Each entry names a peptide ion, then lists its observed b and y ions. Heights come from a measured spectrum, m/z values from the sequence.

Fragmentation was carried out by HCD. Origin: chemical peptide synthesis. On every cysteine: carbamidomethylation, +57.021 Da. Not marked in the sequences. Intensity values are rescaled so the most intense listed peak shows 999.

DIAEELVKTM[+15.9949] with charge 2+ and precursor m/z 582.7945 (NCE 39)
```text
166.053|160 (y1)
229.118|919 (b2)
267.101|480 (y2)
300.155|290 (b3)
304.178|30 (y5^2)
395.196|999 (y3)
429.198|100 (b4)
494.264|430 (y4)
558.241|50 (b5)
607.348|220 (y5)
671.325|10 (b6)
736.391|160 (y6)
865.434|60 (y7)
936.471|70 (y8)
```

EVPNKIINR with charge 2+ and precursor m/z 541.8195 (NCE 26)
```text
229.118|40 (b2)
379.238|10 (y6^2)
402.246|30 (y3)
427.764|999 (y7^2)
477.298|60 (y8^2)
515.330|40 (y4)
643.425|20 (y5)
757.468|10 (y6)
854.521|120 (y7)
```

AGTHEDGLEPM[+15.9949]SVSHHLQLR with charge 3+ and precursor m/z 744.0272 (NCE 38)
```text
129.066|34 (b2)
175.119|340 (y1)
288.203|114 (y2)
333.706|170 (y5^2)
367.172|216 (b4)
402.235|136 (y6^2)
416.262|295 (y3)
445.751|170 (y7^2)
495.286|114 (y8^2)
496.215|227 (b5)
504.225|23 (b10^2)
529.346|601 (y4)
538.802|91 (y9^2)
611.242|159 (b6)
660.846|261 (y11^2)
666.405|999 (y5)
668.263|193 (b7)
781.348|307 (b8)
803.464|465 (y6)
810.420|34 (y14^2)
890.495|942 (y7)
910.390|590 (b9)
989.564|170 (y8)
1076.596|340 (y9)
1320.684|45 (y11)
```

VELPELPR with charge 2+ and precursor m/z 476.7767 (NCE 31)
```text
175.119|10 (y1)
229.118|629 (b2)
272.172|50 (y2)
306.179|360 (y5^2)
342.202|20 (b3)
362.721|40 (y6^2)
385.256|130 (y3)
514.298|110 (y4)
611.351|999 (y5)
724.435|320 (y6)
853.478|90 (y7)
```

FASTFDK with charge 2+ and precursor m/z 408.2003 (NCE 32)
```text
147.113|500 (y1)
219.113|420 (b2)
262.140|999 (y2)
306.145|30 (b3)
409.208|639 (y3)
510.256|250 (y4)
597.288|849 (y5)
668.325|559 (y6)
```

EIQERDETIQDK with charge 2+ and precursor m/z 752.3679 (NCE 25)
```text
147.113|636 (y1)
243.134|91 (b2)
262.140|999 (y2)
390.198|681 (y3)
501.230|91 (b8^2)
502.754|45 (y8^2)
503.282|136 (y4)
604.330|272 (y5)
631.305|227 (y10^2)
656.336|91 (b5)
679.315|91 (b11^2)
687.847|636 (y11^2)
733.373|363 (y6)
771.363|363 (b6)
848.400|91 (y7)
900.406|318 (b7)
1001.453|318 (b8)
1004.501|91 (y8)
1114.537|863 (b9)
1133.543|91 (y9)
1242.596|772 (b10)
1261.602|45 (y10)
1357.623|681 (b11)
```

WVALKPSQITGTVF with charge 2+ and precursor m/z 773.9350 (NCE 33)
```text
166.086|210 (y1)
265.155|430 (y2)
286.155|999 (b2)
357.192|769 (b3)
366.202|10 (y3)
423.224|20 (y4)
455.761|90 (b8^2)
470.276|280 (b4)
512.303|50 (b9^2)
524.271|40 (y5)
562.827|120 (b10^2)
591.338|80 (b11^2)
598.371|120 (b5)
641.861|50 (b12^2)
910.515|260 (b8)
949.499|60 (y9)
1023.599|270 (b9)
1077.594|60 (y10)
1124.646|80 (b10)
1181.668|50 (b11)
1190.678|30 (y11)
1261.715|140 (y12)
1282.715|100 (b12)
1360.783|20 (y13)
```

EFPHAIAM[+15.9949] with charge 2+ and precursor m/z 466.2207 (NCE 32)
```text
166.053|999 (y1)
237.090|390 (y2)
277.118|60 (b2)
421.212|40 (y4)
511.230|50 (b4)
558.270|40 (y5)
582.267|110 (b5)
655.323|180 (y6)
695.351|50 (b6)
766.388|30 (b7)
```

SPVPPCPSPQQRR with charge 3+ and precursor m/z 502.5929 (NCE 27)
```text
175.119|20 (y1)
185.092|110 (b2)
284.160|80 (b3)
514.756|20 (y8^2)
563.283|140 (y9^2)
611.809|999 (y10^2)
661.343|140 (y11^2)
```

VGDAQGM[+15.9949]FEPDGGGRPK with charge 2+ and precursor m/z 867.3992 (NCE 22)
```text
244.166|103 (y2)
272.124|69 (b3)
471.220|138 (b5)
571.331|655 (y6)
632.293|34 (y12^2)
675.277|34 (b7)
696.322|103 (y13^2)
731.841|999 (y14^2)
745.820|69 (b15^2)
783.411|689 (y8)
789.354|103 (y15^2)
817.865|69 (y16^2)
822.345|34 (b8)
912.453|172 (y9)
951.388|413 (b9)
1059.522|138 (y10)
1163.467|413 (b11)
1263.579|207 (y12)
1391.637|34 (y13)
1490.633|69 (b15)
```

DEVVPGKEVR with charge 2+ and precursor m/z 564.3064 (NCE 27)
```text
175.119|10 (y1)
245.077|340 (b2)
274.187|80 (y2)
343.203|230 (y6^2)
344.145|729 (b3)
392.737|130 (y7^2)
442.272|80 (y8^2)
443.214|120 (b4)
506.793|30 (y9^2)
588.346|40 (y5)
685.399|999 (y6)
784.468|120 (y7)
854.425|30 (b8)
883.536|40 (y8)
```